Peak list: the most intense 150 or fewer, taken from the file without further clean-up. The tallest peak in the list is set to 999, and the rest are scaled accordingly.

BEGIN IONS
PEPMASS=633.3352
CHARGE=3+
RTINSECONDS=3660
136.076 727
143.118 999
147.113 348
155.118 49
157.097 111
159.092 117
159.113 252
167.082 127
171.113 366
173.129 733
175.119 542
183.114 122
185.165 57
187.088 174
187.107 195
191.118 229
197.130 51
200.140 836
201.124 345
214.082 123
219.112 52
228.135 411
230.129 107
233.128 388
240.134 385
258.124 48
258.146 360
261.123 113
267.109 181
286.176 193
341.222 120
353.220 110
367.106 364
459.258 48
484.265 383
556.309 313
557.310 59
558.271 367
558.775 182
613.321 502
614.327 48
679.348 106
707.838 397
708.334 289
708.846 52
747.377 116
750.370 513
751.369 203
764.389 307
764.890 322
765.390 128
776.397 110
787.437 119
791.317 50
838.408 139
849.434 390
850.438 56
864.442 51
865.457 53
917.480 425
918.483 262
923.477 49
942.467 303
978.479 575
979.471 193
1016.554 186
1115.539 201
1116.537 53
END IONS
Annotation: y(1) at 175.119, y(4) at 484.265, y(6) at 750.370, y(7) at 849.434, y(8) at 978.479, y(9) at 1115.539, y(9)^2 at 558.271, y(12)^2 at 707.838, y(13)^2 at 764.389, y(15)^2 at 864.442, y(16)^3 at 614.327, b(2) at 171.113, b(3) at 258.146, b(14)^2 at 776.397, b(3)-H2O at 240.134, b(4)-H2O at 353.220, a(2) at 143.118, y(9)^2 M+1 at 558.775, y(12)^2 M+1 at 708.334, y(6) M+1 at 751.369, y(13)^2 M+1 at 764.890, y(13)^2 M+2 at 765.390, y(7) M+1 at 850.438, y(9) M+1 at 1116.537
ID: GISILGLEHEVHEHATR
P(correct): 0.99
Modified residues: none
Formula: C82H132N26O26
Theoretical neutral mass: 1896.9806 Da
Share of listed intensity explained: 43%
Bonds covered: 12 of 16

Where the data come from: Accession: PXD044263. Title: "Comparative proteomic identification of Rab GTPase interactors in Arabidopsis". The sample originates from Arabidopsis thaliana. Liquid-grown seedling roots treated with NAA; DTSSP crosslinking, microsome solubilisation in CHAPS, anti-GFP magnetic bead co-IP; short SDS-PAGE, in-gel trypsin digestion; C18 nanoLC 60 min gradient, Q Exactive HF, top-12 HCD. The sample: strain: Col-0; material: roots; treatment: naphthyl acetic acid; dose: 5 µM; time: 3 days after treatment (17 days growth); medium: 0.3x Murashige and Skoog, 1% sucrose, liquid; extract: anti-GFP co-immunoprecipitation of crosslinked microsomes. Cleavage enzyme: trypsin.